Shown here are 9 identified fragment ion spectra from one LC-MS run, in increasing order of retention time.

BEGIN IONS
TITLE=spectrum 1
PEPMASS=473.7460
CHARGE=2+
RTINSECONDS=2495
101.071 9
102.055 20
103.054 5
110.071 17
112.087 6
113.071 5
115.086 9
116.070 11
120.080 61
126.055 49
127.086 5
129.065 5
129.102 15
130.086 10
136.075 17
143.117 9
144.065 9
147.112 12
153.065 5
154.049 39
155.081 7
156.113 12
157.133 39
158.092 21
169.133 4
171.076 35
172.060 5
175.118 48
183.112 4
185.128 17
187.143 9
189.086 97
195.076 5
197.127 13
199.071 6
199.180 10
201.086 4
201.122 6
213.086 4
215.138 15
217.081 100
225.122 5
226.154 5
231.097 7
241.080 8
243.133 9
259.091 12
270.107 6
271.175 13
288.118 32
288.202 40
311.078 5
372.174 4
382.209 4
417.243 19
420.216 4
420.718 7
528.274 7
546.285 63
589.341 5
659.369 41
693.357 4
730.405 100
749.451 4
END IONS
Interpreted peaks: y1 +R (175.118) | y2 +L (288.202) | y3 +E (417.243) | y4 +E (546.285) | y5 +I (659.369) | y6 +A (730.405) | b2 +SE (217.081) | b3 +A (288.118) | y1-NH3 (158.092) | y2-NH3 (271.175) | y4-H2O (528.274) | b2-H2O (199.071) | b3-H2O (270.107) | a2 (189.086) | internal AI-CO (157.133) | internal AI (185.128) | internal EA (201.086) | internal IE-CO (215.138) | internal IE-H2O (225.122) | internal EE-CO (231.097) | internal EE-H2O (241.080) | internal IE (243.133) | internal EE (259.091) | internal IEE (372.174) | immonium E (102.055) | immonium R-NH3 (112.087)
Suggested sequence: SEAIEELR (prob. 0.99)
Precursor error: +0.8 ppm
From protein: BMA-LAM-2, isoform d (bma-lam-2, A0A0J9XNX7)

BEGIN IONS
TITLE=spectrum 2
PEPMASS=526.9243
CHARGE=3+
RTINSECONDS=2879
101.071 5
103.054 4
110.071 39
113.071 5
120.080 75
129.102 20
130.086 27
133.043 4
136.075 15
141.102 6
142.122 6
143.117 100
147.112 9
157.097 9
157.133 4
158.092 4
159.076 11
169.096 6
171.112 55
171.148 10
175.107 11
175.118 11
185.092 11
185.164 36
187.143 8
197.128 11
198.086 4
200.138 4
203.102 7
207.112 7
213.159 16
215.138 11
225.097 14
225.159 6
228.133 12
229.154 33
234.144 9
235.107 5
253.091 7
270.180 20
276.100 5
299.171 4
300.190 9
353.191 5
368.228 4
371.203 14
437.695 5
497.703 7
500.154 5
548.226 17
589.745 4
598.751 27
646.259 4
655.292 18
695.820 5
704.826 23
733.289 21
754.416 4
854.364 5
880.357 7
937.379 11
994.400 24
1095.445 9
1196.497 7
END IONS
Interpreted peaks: y1 +K (147.112) | y2 +S (234.144) | y3 +H (371.203) | y5 +C[Carbamidomethyl]D (646.259) | y6 +S (733.289) | y7 +F (880.357) | y8 +G (937.379) | y9 +G (994.400) | y9++ (497.703) | y10 +T (1095.445) | y10++ (548.226) | y11 +T (1196.497) | y11++ (598.751) | y12++ +L (655.292) | y13++ +V (704.826) | b2 +AV (171.112) | b3 +V (270.180) | y1-H2O (129.102) | y1-NH3 (130.086) | y3-H2O (353.191) | y4-NH3++ (235.107) | y11-H2O++ (589.745) | y13-H2O++ (695.820) | a2 (143.117) | internal TG (159.076) | internal TT-CO (175.107) | internal TT-H2O (185.092) | internal VL-CO (185.164) | internal LT-CO (187.143) | internal LT-H2O (197.128) | internal TT (203.102) | internal VL (213.159) | internal LT (215.138) | internal HS (225.097) | internal DH (253.091) | internal SC[Carbamidomethyl]DH (500.154) | immonium H (110.071) | immonium F (120.080) | immonium C(cam) (133.043)
Suggested sequence: AVVLTTGGFSC[Carbamidomethyl]DHSK (prob. 0.99)
Precursor error: +0.2 ppm

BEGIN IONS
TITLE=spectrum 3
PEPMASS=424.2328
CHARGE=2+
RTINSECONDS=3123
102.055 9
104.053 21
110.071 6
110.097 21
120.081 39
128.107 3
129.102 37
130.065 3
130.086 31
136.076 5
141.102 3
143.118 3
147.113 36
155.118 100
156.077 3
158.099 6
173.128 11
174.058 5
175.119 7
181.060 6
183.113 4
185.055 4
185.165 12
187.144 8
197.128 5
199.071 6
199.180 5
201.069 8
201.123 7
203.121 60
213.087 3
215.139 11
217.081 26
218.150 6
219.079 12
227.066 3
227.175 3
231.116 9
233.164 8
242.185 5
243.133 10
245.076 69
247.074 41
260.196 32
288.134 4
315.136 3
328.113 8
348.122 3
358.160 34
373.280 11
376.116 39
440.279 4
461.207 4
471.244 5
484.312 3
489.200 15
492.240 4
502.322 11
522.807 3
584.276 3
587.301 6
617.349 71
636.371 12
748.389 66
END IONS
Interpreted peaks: y1 +K (147.113) | y2 +L (260.196) | y3 +L (373.280) | y4 +E (502.322) | y5 +D (617.349) | y6 +M (748.389) | b2 +VM (231.116) | y1-H2O (129.102) | y1-NH3 (130.086) | y2-H2O (242.185) | y4-H2O (484.312) | a2 (203.121) | internal DEL (358.160) | internal MDE (376.116) | internal DELL (471.244) | internal MDEL (489.200) | immonium E (102.055) | immonium M (104.053)
Suggested sequence: VMDELLK (prob. 0.99)
Precursor error: -1.2 ppm
From protein: Phosphotransferase (bma-hxk-1.1, A0A0I9NBR7)

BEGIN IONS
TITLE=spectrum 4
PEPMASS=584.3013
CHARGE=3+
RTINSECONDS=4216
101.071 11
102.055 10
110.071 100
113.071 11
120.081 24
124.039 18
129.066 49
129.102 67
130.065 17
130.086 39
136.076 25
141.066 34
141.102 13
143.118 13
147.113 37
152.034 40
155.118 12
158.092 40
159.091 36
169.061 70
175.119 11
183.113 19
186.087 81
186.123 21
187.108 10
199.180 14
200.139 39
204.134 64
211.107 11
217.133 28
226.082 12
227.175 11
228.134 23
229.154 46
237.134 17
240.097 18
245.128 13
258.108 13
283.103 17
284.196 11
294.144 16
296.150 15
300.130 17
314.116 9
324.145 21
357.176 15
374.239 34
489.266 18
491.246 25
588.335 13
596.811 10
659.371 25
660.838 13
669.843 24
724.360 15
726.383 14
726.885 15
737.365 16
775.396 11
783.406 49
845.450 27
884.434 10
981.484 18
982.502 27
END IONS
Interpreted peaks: y1 +K (147.113) | y2 +G (204.134) | y4 +GL (374.239) | y5 +D (489.266) | y6 +V (588.335) | y7 +A (659.371) | y8 +W (845.450) | y9 +H (982.502) | y12++ +EQV (669.843) | y13++ +L (726.383) | y14++ +N (783.406) | b2 +GQ (186.087) | b3 +N (300.130) | y1-H2O (129.102) | y1-NH3 (130.086) | y2-H2O (186.123) | y2-NH3 (187.108) | y11-NH3++ (596.811) | y12-H2O++ (660.838) | b2-NH3 (169.061) | b3-NH3 (283.103) | a2 (158.092) | internal NL-CO (200.139) | internal NL (228.134) | internal VH (237.134) | internal EQ-H2O (240.097) | internal EQ (258.108) | internal HW-CO (296.150) | internal HW (324.145) | internal NLE (357.176) | immonium Q (101.071) | immonium E (102.055) | immonium H (110.071) | immonium W (159.091) | y13++ M+1 (726.885)
Suggested sequence: GQNLEQVHWAVDGLGK (prob. 0.99)
Precursor error: +1.3 ppm
From protein: BMA-MYO-3 (Bma-myo-3, A0A1P6BIP7)

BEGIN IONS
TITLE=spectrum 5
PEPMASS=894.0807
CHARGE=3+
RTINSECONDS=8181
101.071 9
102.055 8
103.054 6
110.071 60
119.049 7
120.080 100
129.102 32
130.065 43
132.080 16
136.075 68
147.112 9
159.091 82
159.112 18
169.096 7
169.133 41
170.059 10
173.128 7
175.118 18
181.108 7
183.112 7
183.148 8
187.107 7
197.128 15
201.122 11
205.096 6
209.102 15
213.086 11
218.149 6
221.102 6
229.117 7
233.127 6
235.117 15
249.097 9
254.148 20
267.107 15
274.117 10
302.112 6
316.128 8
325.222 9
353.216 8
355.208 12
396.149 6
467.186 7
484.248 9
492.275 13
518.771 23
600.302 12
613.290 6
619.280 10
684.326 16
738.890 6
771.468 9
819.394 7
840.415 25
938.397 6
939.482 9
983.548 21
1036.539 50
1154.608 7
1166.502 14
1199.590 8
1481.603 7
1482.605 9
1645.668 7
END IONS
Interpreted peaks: y1 +K (147.112) | y2 +A (218.149) | y3 +H (355.208) | y4 +E (484.248) | y5 +E (613.290) | y6 +A (684.326) | y8 +GV (840.415) | y9 +V (939.482) | y10 +P (1036.539) | y10++ (518.771) | y11 +Y (1199.590) | y11++ (600.302) | b5 (619.280) | b8 +GFD (938.397) | b10 +LD (1166.502) | y1-H2O (129.102) | y2-NH3 (201.122) | internal PV-CO (169.133) | internal HA-CO (181.108) | internal PV (197.128) | internal GF (205.096) | internal HA (209.102) | internal DL (229.117) | internal EH-H2O (249.097) | internal PVG (254.148) | internal EH (267.107) | internal DW-CO (274.117) | internal DW (302.112) | internal WE (316.128) | internal PVGV (353.216) | internal EEH (396.149) | internal FDGF (467.186) | immonium E (102.055) | immonium H (110.071) | immonium F (120.080) | immonium Y (136.075) | immonium W (159.091)
Suggested sequence: KNNFDGFDLDWEYPVGVAEEHAK (prob. 0.99)
Precursor error: -1.4 ppm

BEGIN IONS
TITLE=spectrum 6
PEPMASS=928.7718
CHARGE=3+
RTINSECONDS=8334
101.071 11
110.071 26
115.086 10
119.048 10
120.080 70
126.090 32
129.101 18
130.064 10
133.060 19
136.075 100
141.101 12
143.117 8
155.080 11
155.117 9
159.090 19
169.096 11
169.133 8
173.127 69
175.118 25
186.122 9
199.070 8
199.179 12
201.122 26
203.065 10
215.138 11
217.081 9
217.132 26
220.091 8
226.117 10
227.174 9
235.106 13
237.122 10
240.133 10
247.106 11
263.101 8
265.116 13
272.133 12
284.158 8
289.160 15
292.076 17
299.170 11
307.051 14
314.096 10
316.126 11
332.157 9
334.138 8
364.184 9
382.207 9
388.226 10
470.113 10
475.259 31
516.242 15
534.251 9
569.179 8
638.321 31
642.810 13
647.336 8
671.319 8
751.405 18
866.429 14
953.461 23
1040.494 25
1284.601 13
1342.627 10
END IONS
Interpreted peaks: y1 +R (175.118) | y2 +N (289.160) | y3 +V (388.226) | y4 +S (475.259) | y5 +Y (638.321) | y6 +L (751.405) | y7 +D (866.429) | y8 +S (953.461) | y9 +S (1040.494) | y11 +PF (1284.601) | y11++ (642.810) | y12++ +G (671.319) | b2 +SI (201.122) | b3 +Y (364.184) | y2-NH3 (272.133) | b5-H2O (534.251) | b6-H2O (647.336) | a2 (173.127) | internal GP (155.080) | internal DT-H2O (199.070) | internal SD (203.065) | internal DT (217.081) | internal FS (235.106) | internal YT-CO (237.122) | internal YT-H2O (247.106) | internal FD (263.101) | internal YT (265.116) | internal PFS (332.157) | immonium F (120.080) | immonium Y (136.075)
Suggested sequence: SIYTSIFDDTVNSGPFSSDLYSVNR (prob. 0.99)
Precursor error: +0.3 ppm
From protein: Bm5950, isoform a (Bm5950, A0A0J9XPZ5)

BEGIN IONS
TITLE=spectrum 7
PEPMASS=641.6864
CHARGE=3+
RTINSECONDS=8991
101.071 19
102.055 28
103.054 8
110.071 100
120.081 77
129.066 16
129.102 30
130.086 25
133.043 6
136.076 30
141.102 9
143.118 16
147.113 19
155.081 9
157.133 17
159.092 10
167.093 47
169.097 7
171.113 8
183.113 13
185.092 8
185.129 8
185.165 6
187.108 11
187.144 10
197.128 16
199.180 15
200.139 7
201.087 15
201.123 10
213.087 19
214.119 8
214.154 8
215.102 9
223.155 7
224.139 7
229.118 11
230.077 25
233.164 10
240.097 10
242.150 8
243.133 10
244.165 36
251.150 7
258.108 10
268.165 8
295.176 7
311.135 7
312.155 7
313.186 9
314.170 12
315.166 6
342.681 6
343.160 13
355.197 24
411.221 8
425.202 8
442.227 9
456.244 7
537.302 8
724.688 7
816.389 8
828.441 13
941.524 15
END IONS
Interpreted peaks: y1 +K (147.113) | y2 +P (244.165) | y3++ +E (187.108) | y7 (828.441) | y8 +I (941.524) | b2 +QL (242.150) | b3 +A (313.186) | b4 +E (442.227) | y1-H2O (129.102) | y1-NH3 (130.086) | y3-H2O (355.197) | b2-H2O (224.139) | b3-H2O (295.176) | b4-NH3 (425.202) | b5-H2O (537.302) | a1 (101.071) | a2 (214.154) | internal LAE (314.170) | internal IDN (343.160) | internal IDNL (456.244) | immonium E (102.055)
Suggested sequence: QLAELEQAVIDNLLEPK (prob. 0.99)
Precursor error: +0.7 ppm

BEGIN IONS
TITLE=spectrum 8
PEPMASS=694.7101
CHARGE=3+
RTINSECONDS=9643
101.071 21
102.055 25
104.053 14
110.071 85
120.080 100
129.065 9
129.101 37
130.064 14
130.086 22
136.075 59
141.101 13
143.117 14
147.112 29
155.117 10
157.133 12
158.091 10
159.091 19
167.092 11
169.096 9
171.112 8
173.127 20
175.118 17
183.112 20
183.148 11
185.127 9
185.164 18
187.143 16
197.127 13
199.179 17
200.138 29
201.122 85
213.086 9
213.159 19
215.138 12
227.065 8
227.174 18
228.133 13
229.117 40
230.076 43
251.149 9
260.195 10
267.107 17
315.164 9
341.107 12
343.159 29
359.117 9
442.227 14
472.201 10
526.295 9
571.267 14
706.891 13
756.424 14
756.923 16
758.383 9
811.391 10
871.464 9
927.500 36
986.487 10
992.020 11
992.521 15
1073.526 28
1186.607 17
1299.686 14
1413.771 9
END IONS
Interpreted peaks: y1 +K (147.112) | y2 +L (260.195) | y4 +HE (526.295) | y6 +TM (758.383) | y7 +L (871.464) | y8 +D (986.487) | y9 +S (1073.526) | y10 +L (1186.607) | y11 +L (1299.686) | y12++ +I (706.891) | y13++ +V (756.424) | y16++ +DNL (927.500) | y17++ +E (992.020) | b2 +VE (229.117) | b5 +DNL (571.267) | y1-H2O (129.101) | y1-NH3 (130.086) | a2 (201.122) | internal EDN-H2O (341.107) | internal DNL (343.159) | internal EDN (359.117) | internal DNLV (442.227) | internal EDNL (472.201) | immonium E (102.055) | immonium M (104.053) | immonium H (110.071) | y13++ M+1 (756.923) | y17++ M+1 (992.521)
Suggested sequence: VEDNLVILLSDLTMHELK (prob. 0.99)
Precursor error: +0.3 ppm
From protein: Transcription elongation factor SPT5 (bma-spt-5, A0A0K0JGQ4)

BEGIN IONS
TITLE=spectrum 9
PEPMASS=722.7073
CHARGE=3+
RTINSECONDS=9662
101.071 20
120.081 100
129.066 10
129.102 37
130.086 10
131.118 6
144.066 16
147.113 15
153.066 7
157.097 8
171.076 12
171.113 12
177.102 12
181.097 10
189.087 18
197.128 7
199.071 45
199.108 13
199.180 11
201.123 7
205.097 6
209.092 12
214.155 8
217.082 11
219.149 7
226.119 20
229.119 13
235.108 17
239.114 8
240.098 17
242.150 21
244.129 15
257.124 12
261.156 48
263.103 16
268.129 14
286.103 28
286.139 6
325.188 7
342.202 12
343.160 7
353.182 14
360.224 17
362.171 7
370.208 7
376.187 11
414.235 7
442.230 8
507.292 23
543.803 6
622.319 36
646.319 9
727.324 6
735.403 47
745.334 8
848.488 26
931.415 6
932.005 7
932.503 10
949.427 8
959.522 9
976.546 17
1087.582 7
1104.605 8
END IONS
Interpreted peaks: y1 +K (147.113) | y2 +N (261.156) | y3 +V (360.224) | y4 +F (507.292) | y5 +D (622.319) | y6 +I (735.403) | y7 +L (848.488) | y8 +Q (976.546) | y9 +Q (1104.605) | y17++ (932.005) | b2 +DT (217.082) | b8 (745.334) | b10 +GF (949.427) | y1-H2O (129.102) | y1-NH3 (130.086) | y2-NH3 (244.129) | y8-NH3 (959.522) | y9-NH3 (1087.582) | y9-H2O++ (543.803) | b2-H2O (199.071) | b3-H2O (286.103) | b8-H2O (727.324) | b10-H2O (931.415) | a2 (189.087) | internal GV (157.097) | internal PT-CO (171.113) | internal GF-CO (177.102) | internal PT-H2O (181.097) | internal PT (199.108) | internal ID-CO (201.123) | internal GF (205.097) | internal LQ-CO (214.155) | internal ID (229.119) | internal DF-CO (235.108) | internal LQ (242.150) | internal QQ (257.124) | internal DF (263.103) | internal TSP-H2O (268.129) | internal TSP (286.139) | internal LID (342.202) | internal PTSG (343.160) | internal DFV (362.171) | internal LQQ (370.208) | internal IDF (376.187) | internal PTSGV (442.230) | immonium Q (101.071) | immonium F (120.081) | y17++ M+1 (932.503)
Suggested sequence: DTSPTSGVGFLQQLIDFVNK (prob. 0.99)
Precursor error: -0.2 ppm

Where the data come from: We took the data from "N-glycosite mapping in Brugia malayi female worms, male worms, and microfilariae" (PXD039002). The sample was taken from Brugia malayi. Sample details: material: microfilariae; time: microfilariae; treatment: PNGase F deglycosylation in 18O water; extract: total tryptic peptides (no enrichment). For digestion, trypsin was used. The measurements used Q Exactive as the mass spectrometer and HCD for fragmentation.